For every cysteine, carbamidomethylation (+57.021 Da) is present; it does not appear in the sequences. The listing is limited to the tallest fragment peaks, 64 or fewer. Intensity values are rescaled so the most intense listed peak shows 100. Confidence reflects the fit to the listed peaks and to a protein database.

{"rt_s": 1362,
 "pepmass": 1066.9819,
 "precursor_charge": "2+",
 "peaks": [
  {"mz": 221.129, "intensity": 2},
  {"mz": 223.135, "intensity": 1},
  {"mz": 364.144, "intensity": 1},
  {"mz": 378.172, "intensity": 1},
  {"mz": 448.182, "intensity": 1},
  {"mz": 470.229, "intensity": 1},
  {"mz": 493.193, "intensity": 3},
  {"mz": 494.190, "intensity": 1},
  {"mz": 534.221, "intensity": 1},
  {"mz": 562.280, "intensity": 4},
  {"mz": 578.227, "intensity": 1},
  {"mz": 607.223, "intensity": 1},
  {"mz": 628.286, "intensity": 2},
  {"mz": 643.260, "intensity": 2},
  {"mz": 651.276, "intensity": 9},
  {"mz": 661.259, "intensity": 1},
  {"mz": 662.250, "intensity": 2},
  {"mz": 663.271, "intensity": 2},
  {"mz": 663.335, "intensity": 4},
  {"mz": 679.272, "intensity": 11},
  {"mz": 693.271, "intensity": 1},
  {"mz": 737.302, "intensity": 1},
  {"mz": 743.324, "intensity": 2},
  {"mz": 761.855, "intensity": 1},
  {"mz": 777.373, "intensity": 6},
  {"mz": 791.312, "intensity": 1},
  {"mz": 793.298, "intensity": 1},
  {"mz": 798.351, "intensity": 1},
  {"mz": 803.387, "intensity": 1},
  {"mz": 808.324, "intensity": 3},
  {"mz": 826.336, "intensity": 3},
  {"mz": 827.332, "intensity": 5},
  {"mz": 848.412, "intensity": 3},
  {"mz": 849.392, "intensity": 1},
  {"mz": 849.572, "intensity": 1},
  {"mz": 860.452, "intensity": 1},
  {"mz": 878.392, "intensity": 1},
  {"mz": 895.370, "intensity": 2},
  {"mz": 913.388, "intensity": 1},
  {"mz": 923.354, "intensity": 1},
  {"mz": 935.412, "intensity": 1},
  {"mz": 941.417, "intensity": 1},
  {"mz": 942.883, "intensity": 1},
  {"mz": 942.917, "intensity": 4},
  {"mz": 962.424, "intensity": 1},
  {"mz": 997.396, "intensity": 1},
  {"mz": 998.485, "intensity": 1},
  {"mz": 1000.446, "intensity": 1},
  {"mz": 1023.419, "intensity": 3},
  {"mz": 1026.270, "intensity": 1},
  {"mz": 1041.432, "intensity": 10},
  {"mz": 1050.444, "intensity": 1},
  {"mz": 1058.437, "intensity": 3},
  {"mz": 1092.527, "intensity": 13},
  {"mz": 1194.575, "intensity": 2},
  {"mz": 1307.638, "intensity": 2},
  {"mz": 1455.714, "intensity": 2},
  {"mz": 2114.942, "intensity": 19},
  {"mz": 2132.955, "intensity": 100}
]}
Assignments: y5 562.28, y6 +T 663.34, y7 +N 777.37, y8 +A 848.41, y10 +PF 1092.53, y12 +NT 1307.64, y15(2+) +DWF 878.39, y16(2+) +E 942.92, b3 +TFE 378.17, b4 +D 493.19, b5 +W 679.27, b6 +F 826.34, b8 +NT 1041.43, b5-H2O 661.26, b6-H2O 808.32, b7-NH3 923.35, b8-H2O 1023.42, a2 221.13, a5 651.28, a6 798.35, prec 2132.96, internal-FEDW 578.23
Peptide call: TFEDWFNTPFANTGTQEK
Probability correct: 99%
Mods: none
Calculated mass: 2131.9487 Da
Mass error: +0.3 ppm
Bonds covered: 10 of 17
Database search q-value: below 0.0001
Organism: Saccharomyces cerevisiae

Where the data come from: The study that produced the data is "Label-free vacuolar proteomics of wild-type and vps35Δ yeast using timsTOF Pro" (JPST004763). The biological source of the sample is Saccharomyces cerevisiae. Sample details: strain: BY4741; material: isolated vacuoles; genotype: vps35 deletion; time: stationary phase. Protease for the digest: trypsin. Mass spectrometer: timsTOF Pro.